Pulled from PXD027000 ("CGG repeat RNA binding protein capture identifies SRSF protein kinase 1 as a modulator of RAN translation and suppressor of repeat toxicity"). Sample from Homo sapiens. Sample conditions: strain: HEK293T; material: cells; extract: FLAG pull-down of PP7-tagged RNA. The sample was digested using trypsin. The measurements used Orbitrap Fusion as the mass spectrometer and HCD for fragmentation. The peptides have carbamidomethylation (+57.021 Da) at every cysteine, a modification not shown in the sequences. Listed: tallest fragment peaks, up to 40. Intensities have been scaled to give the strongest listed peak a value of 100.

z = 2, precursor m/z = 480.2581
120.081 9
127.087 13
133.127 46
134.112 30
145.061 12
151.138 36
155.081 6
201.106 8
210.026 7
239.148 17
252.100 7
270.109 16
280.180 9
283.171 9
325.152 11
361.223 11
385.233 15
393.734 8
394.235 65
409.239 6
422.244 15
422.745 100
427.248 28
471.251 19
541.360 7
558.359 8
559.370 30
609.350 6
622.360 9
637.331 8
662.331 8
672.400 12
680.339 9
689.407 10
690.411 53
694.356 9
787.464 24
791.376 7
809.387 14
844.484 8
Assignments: 151.138 is y(1) +K(+4.03) | 280.180 is y(2) +E | 427.248 is y(3) +F | 559.370 is y(4) +K(+4.03) | 690.411 is y(5) +M | 787.464 is y(6) +P | 394.235 is y(6)^2 | 844.484 is y(7) +G | 422.745 is y(7)^2 | 270.109 is b(3) +DGP | 680.339 is b(6) +MK(+4.03)F | 809.387 is b(7) +E | 133.127 is y(1)-18 | 134.112 is y(1)-17 | 409.239 is y(3)-18 | 541.360 is y(4)-18 | 672.400 is y(5)-18 | 385.233 is y(6)-18^2 | 252.100 is b(3)-18 | 662.331 is b(6)-18 | 791.376 is b(7)-18 | 145.061 is a(2) | 471.251 is parent-18^2 | 127.087 is int GP-28 | 155.081 is int GP | 361.223 is int PMK(+4.03) | 637.331 is int PMK(+4.03)FE | 120.081 is Imm-F
Proposed sequence: DGPMK(+4.03)FEK(+4.03) - 99%
Modified residues: a SILAC label on K5 and a SILAC label on K8
Calculated monoisotopic mass: 958.5034 Da
Intensity explained: 84%
Cleavages seen: 7 of 7
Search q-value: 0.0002
Taxon: Homo sapiens
Residues whose order the peaks leave open: none